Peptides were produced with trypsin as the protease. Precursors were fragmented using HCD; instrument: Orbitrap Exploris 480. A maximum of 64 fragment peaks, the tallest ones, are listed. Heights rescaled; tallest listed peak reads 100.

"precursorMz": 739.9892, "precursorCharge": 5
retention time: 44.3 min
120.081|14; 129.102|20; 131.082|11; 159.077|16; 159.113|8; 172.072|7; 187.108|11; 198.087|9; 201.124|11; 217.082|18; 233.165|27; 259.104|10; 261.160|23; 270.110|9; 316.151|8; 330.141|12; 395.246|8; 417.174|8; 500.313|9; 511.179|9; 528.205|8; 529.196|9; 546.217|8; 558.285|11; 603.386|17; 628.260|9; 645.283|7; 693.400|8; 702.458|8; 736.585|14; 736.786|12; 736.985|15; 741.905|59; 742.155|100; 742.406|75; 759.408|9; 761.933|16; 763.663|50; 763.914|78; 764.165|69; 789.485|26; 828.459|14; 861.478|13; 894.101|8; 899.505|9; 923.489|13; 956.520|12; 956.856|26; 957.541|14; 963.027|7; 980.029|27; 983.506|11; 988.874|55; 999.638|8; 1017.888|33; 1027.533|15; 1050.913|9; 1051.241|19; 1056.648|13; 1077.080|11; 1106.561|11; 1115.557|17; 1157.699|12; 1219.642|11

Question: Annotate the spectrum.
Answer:
- 603.386: y5
- 702.458: y6
- 789.485: y7
- 395.246: y7^2+
- 999.638: y9
- 500.313: y9^2+
- 1056.648: y10
- 1157.699: y11
- 693.400: y13^2+
- 761.933: y14^2+
- 963.027: y18^2+
- 1027.533: y19^2+
- 1077.080: y20^2+
- 828.459: y23^3+
- 861.478: y24^3+
- 956.520: y27^3+
- 988.874: y28^3+
- 1017.888: y29^3+
- 1050.913: y30^3+
- 159.077: b2
- 330.141: b4
- 417.174: b5
- 546.217: b6
- 645.283: b7
- 129.102: y1-18
- 198.087: b3-18
- 528.205: b6-18
- 529.196: b6-17
- 628.260: b7-17
- 131.082: a2
- 736.585: prec-17^5+
- 259.104: internal-SGN
- 270.110: internal-PGD
- 316.151: internal-SEV
- 736.786: prec-17^5+ 13C
- 736.985: prec-17^5+ 13C2
- 956.856: y27^3+ 13C
- 1051.241: y30^3+ 13C

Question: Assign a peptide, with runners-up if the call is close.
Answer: ASGNSEVSPGDIVMAKVETAMVHDITGPLSVNTLKK
Reliability: near certain, 99%

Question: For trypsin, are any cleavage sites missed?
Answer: missed=2; after K16 and K35.